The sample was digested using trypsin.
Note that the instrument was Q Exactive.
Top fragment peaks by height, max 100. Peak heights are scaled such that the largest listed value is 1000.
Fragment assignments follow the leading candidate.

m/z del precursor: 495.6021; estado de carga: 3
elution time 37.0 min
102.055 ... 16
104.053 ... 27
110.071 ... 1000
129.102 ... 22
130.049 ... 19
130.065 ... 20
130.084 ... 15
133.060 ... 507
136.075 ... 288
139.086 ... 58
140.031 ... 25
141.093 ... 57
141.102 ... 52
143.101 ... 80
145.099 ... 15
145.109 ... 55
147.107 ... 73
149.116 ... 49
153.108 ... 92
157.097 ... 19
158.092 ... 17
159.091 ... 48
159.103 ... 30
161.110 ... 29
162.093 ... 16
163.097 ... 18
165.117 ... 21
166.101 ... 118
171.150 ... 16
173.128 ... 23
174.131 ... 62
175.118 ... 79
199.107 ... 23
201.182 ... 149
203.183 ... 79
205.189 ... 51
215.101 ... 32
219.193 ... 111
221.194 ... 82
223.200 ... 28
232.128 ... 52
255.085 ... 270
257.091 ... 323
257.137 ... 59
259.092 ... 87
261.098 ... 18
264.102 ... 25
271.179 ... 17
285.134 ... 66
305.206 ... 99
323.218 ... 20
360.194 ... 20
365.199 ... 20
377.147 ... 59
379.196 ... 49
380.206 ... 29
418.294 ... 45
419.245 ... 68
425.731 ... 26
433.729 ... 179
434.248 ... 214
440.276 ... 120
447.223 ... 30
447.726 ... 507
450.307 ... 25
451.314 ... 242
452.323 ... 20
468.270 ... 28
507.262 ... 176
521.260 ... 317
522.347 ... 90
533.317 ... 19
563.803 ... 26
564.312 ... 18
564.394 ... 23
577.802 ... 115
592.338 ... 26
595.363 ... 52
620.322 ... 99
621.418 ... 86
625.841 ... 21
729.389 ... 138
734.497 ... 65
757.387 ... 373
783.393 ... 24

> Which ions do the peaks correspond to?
[(133.060, "y(1) +N"), (232.128, "y(2) +V"), (434.248, "b(1) +[iTRAQ8plex]-E"), (620.322, "b(2) +W"), (757.387, "b(3) +H"), (379.196, "b(3)²⁺"), (447.726, "b(4)²⁺ +H"), (521.260, "b(5)²⁺ +F"), (577.802, "b(6)²⁺ +L"), (215.101, "y(2)-NH3"), (592.338, "a(2)"), (729.389, "a(3)"), (257.137, "internal HF-CO"), (285.134, "internal HF"), (102.055, "immonium E"), (110.071, "immonium H"), (159.091, "immonium W")]

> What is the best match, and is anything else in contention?
[iTRAQ8plex]-EWHHFLVVN (prob. 0.99)

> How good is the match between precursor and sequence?
The calculated m/z is 495.6032, so the error is -2.3 ppm.